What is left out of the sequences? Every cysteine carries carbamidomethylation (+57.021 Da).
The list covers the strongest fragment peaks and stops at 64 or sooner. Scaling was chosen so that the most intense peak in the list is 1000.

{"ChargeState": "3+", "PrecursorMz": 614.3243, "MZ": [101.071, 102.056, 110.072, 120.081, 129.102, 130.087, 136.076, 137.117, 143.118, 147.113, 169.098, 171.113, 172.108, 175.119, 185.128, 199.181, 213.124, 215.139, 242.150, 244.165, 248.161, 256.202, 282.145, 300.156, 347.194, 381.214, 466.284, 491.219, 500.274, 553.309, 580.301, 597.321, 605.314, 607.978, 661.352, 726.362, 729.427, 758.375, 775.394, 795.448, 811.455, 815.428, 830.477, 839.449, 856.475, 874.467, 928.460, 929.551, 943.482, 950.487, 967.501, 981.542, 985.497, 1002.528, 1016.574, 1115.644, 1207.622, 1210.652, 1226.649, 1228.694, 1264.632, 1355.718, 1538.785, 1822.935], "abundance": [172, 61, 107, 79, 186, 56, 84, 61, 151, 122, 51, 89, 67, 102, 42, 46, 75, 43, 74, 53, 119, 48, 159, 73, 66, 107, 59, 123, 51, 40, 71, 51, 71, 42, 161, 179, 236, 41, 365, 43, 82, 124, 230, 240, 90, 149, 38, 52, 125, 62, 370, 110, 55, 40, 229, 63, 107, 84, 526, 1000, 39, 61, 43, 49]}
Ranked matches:
#1 KSHLMEIQVNGGTVAEK, probability 99%
PTMs: none
Chemical formula: C78H133N23O26S
Calculated mass: 1839.9513 Da
Precursor mass error: -0.1 ppm
Matched intensity: 44%
Backbone bonds with an ion: 9 of 16
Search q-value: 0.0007
Peak labels: 101.071 = Q immonium; 102.056 = E immonium; 110.072 = H immonium; 129.102 = y1-H2O+; 130.087 = y1-NH3+; 147.113 = y1+; 282.145 = internal-VAE-H2O; 300.156 = internal-VAE; 347.194 = y3+; 466.284 = b4+; 580.301 = b5-NH3+; 597.321 = b5+; 661.352 = y7+; 726.362 = b6+; 758.375 = y8-NH3+; 775.394 = y8+; 811.455 = a7+; 839.449 = b7+; 874.467 = y9+; 950.487 = b8-NH3+; 967.501 = b8+; 985.497 = y10-NH3+; 1002.528 = y10+; 1226.649 = y12-H2O+

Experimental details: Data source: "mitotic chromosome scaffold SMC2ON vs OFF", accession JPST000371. Taxonomy: Gallus gallus. Mitotic chromosome scaffolds isolated from SILAC-labelled cells with SMC2 on or off, mixed, digested and analysed by LC-MS/MS with HCD on an LTQ Orbitrap Velos. Sample details: material: mitotic chromosome scaffold; silac mix: SMC2 on versus SMC2 off. The peptides come from proteins digested with trypsin. Analysis was carried out on LTQ Orbitrap Velos.